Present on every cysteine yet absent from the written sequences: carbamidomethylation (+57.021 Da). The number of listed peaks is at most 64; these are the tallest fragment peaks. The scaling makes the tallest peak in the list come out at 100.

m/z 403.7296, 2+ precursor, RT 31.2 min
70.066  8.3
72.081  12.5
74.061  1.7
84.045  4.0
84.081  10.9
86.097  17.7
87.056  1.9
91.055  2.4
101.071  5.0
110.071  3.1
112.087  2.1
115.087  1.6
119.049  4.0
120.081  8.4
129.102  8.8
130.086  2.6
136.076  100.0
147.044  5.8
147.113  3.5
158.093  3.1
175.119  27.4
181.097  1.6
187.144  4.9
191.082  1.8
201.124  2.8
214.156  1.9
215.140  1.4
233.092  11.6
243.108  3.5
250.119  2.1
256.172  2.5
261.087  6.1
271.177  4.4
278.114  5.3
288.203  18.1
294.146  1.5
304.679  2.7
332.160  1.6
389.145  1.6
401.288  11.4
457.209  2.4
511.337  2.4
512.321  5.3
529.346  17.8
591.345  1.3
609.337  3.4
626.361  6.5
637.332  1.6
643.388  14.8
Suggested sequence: YNAAVLR
Certainty: fairly high, 85%
Alternative assignments: none of these - very low, 15%
Mods: none | Molecular formula: C36H59N11O10 | Calculated monoisotopic mass: 805.4446 Da | Observed mass: 805.445 Da | Residues the ladder does not order: A3-V5
Peak identities:
70.066  8.3 = n/a
72.081  12.5 = imm V
74.061  1.7 = n/a
84.045  4.0 = n/a
84.081  10.9 = n/a
86.097  17.7 = imm L/I
87.056  1.9 = imm N
91.055  2.4 = n/a
101.071  5.0 = n/a
110.071  3.1 = n/a
112.087  2.1 = imm R-NH3
115.087  1.6 = n/a
119.049  4.0 = n/a
120.081  8.4 = n/a
129.102  8.8 = n/a
130.086  2.6 = n/a
136.076  100.0 = imm Y
147.044  5.8 = n/a
147.113  3.5 = n/a
158.093  3.1 = y1-NH3
175.119  27.4 = y1
181.097  1.6 = n/a
187.144  4.9 = n/a
191.082  1.8 = n/a
201.124  2.8 = n/a
214.156  1.9 = n/a
215.140  1.4 = n/a
233.092  11.6 = n/a
243.108  3.5 = n/a
250.119  2.1 = a2
256.172  2.5 = n/a
261.087  6.1 = b2-NH3
271.177  4.4 = y2-NH3
278.114  5.3 = b2
288.203  18.1 = y2
294.146  1.5 = n/a
304.679  2.7 = n/a
332.160  1.6 = n/a
389.145  1.6 = n/a
401.288  11.4 = n/a
457.209  2.4 = n/a
511.337  2.4 = n/a
512.321  5.3 = y5-NH3
529.346  17.8 = y5
591.345  1.3 = n/a
609.337  3.4 = n/a
626.361  6.5 = y6-NH3
637.332  1.6 = n/a
643.388  14.8 = y6

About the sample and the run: organism=Dreissena polymorpha. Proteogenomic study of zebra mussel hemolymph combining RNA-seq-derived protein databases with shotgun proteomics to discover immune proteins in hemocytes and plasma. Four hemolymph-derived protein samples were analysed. Enzymatic digestion was performed using trypsin. Source instrument: Q Exactive.